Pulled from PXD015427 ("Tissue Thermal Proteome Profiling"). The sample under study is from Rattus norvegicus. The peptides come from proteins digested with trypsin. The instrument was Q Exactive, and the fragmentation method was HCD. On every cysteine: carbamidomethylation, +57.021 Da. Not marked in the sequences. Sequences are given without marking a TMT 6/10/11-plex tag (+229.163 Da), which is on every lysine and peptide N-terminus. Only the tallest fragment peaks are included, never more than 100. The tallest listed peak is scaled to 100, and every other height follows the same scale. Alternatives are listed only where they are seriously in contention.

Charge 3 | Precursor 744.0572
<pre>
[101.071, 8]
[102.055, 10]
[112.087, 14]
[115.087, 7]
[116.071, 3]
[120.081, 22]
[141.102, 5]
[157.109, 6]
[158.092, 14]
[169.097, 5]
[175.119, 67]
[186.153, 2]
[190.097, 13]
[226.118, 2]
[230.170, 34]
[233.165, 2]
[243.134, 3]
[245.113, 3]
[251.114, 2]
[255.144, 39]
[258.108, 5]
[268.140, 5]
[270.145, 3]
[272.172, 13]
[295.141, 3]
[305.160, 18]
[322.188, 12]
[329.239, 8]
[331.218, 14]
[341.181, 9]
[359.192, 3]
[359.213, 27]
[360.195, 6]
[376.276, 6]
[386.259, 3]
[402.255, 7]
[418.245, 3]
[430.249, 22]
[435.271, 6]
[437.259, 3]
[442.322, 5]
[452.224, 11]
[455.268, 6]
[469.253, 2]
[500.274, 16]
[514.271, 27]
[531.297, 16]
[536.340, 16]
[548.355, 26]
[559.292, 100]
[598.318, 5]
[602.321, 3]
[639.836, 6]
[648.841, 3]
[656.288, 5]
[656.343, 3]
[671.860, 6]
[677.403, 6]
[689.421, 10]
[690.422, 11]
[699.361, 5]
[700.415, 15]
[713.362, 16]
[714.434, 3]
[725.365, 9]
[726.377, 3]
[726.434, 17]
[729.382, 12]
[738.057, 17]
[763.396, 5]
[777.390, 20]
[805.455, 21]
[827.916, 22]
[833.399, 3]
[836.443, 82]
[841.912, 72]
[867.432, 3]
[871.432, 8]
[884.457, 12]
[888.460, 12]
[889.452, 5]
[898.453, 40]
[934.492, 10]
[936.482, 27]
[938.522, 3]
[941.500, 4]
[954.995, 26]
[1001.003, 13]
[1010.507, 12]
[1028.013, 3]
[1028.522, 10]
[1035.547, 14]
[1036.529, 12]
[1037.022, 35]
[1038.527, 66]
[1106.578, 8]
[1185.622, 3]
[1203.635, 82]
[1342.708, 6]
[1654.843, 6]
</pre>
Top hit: EAEPSQRPATEQELLFR
Estimated probability: 99%
Could also be: nothing close
PTMs: only the fixed ones
Chemical formula: C94[13C]4H157N26[15N]O32
Theoretical neutral mass: 2229.1593 Da
Precursor mass error: -4.2 ppm
Matched intensity: 69%
Backbone bonds with an ion: 15 of 16
Organism: Rattus norvegicus
Annotation: b3 559.292, y14++ 836.443, y10 1203.635, b13++ 841.912, y1 175.119, b14++ 898.453, tag ion 230.170, b1 359.213, y16++ 936.482, b7++ 514.271, y4 548.355, b15++ 954.995, b2 430.249, imm. F 120.081, y6 805.455, b12++ 777.390, y2-NH3 305.160, precursor-H2O+++ 738.057, a3 531.297, b11++ 713.362, y1-NH3 158.092, y8 1035.547, imm. R-NH3 112.087, a1 331.218, y2 322.188, b7-NH3 1010.507, b16++ 1028.522, imm. E 102.055, y7 934.492, b5-H2O 725.365, imm. Q 101.071, y9 1106.578, b6 871.432, a2 402.255, y11-NH3++ 671.860, y14-NH3 1654.843, y5 677.403, y1-H2O 157.109, b10-H2O++ 639.836, y3 435.271, y11-NH3 1342.708, b14-H2O++ 889.452, internal PA 169.097, b9++ 598.318, internal PA-CO 141.102, internal EQ 258.108, internal PATEQE 656.288, internal PAT 270.145, b10++ 648.841, y3-NH3 418.245, y10++ 602.321, b4 656.343, internal EL 243.134, y10-H2O 1185.622, b13-NH3++ 833.399, internal PSQR 469.253